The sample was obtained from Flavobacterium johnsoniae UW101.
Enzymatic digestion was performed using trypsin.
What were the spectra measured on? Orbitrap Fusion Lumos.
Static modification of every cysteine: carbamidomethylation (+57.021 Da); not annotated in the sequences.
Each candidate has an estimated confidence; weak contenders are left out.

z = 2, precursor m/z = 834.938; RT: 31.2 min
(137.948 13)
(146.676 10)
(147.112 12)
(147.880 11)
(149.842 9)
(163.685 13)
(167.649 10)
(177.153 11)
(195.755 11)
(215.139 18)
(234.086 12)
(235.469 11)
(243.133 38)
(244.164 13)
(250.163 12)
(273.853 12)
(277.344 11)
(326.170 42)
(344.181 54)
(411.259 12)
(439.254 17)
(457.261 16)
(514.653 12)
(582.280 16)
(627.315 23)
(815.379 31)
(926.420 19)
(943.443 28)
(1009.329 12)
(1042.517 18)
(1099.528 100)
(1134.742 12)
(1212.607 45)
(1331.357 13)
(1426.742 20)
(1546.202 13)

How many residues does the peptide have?
A total of 15 residues.

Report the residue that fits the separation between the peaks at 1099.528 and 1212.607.
Here the gap is 113.079, a match for leucine or isoleucine (L/I) with its residue mass of 113.084.

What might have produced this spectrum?
IETILGVQGMHQTNK, probability 99%

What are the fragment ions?
147.112  y1
627.315  y5
815.379  y7
943.443  y8
1099.528  y10
1212.607  y11
1426.742  y13
243.133  b2
344.181  b3
457.261  b4
926.420  y8-NH3
326.170  b3-H2O
439.254  b4-H2O
215.139  a2